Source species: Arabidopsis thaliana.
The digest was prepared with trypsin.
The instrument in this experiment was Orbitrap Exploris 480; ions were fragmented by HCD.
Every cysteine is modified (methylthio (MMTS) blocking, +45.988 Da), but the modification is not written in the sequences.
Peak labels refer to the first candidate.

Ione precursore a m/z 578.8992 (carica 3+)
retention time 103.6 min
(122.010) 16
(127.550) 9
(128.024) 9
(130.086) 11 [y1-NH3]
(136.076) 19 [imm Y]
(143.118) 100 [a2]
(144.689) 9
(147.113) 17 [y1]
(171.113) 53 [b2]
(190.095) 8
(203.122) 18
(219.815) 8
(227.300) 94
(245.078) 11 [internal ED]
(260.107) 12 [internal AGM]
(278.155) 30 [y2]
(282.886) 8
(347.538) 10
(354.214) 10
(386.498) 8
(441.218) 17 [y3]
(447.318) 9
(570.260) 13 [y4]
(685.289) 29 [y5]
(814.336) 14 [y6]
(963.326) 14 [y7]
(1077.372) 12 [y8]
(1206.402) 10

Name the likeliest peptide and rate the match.
GLAGMVENCEDEYMK (confidence 99%)

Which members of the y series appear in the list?
y1, y2, y3, y4, y5, y6, y7 and y8.

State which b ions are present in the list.
b2.

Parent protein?
Protease Do-like 9 (DEGP9, Q9FL12), residues 535 to 549; the same sequence is also encoded elsewhere (other genes: 1).